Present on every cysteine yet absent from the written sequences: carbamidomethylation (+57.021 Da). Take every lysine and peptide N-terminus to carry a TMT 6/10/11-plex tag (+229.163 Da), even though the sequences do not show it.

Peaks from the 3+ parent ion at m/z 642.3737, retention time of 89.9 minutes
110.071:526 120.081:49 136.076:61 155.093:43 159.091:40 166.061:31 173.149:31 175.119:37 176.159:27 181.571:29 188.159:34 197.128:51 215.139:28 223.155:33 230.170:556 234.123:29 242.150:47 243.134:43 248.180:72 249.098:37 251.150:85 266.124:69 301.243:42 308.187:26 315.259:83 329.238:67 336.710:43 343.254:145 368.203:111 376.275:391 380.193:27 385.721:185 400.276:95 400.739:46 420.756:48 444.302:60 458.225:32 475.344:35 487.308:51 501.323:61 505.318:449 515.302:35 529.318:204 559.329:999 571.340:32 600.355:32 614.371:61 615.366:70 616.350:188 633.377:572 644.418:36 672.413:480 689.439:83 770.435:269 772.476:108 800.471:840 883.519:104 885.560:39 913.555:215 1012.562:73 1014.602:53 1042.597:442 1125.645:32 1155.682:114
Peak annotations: imm H 110.071; int IE-28 215.139; int LH-28 223.155; tag ion 230.170; int IQ 242.150; int IE 243.134; int LH 251.150; int HQ 266.124; y3-18^2+ 308.187; a1 315.259; b1 343.254; y1 376.275; int ELH 380.193; y4^2+ 385.721; b2 444.302; int TDIQ 458.225; y2-18 487.308; y2 505.318; b3 559.329; y3-18 615.366; y3-17 616.350; y3 633.377; a4 644.418; b4 672.413; y4 770.435; a5 772.476; b5 800.471; y5 883.519; a6 885.560; b6 913.555; y6 1012.562; a7 1014.602; b7 1042.597; y7 1125.645; b8 1155.682
Best hit: LTDIQIELHQEK (0.99)
Modified residues: only the fixed ones
Molecular formula: C80[13C]8H147N19[15N]2O26
Precursor mass error: -2.2 ppm
Share of listed intensity explained: 83%
Backbone bonds with an ion: 11 of 11
Protein's organism: Mus musculus
Observed mass: 1924.099 Da
Residues whose order the peaks leave open: none

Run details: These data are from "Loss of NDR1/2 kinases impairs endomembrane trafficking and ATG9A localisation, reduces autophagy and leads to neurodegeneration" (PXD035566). The biological source of the sample is Mus musculus. Sample details: strain: C57BL/6J background; material: hippocampus; time: postnatal day 20; extract: total proteome (phospho-enrichment flow-through), high-pH reversed-phase fraction; tmt mix: 5 control and 5 Ndr1/2 double knockout hippocampi; fraction: high-pH fraction 4. Protease used: trypsin. Instrument: Orbitrap Eclipse, HCD.